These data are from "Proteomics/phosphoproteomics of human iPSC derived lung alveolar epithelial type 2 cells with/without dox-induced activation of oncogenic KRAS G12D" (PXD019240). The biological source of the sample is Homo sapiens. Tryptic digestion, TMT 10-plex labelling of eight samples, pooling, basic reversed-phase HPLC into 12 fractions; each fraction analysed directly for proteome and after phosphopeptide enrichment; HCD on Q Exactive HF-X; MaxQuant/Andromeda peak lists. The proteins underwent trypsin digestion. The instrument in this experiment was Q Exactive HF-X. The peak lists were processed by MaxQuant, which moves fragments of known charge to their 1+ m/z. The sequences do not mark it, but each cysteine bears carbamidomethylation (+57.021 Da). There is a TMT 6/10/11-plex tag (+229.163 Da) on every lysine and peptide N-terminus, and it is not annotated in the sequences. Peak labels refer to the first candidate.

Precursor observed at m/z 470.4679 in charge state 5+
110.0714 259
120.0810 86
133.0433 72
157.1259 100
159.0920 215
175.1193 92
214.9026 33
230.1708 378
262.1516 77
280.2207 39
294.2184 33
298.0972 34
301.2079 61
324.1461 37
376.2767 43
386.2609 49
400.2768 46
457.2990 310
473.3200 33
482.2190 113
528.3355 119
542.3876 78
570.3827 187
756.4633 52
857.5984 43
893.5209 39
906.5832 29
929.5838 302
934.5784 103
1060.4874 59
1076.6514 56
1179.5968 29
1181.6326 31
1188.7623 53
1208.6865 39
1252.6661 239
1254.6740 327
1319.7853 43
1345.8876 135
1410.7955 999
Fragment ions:
mz,ion
175.12,y1 +R
262.15,y2 +S
934.58,b4
906.58,a4
110.07,immonium H
120.08,immonium F
230.17,cleaved tag
Potential peptides:
  FAEKHNFAKPNDSR	0.60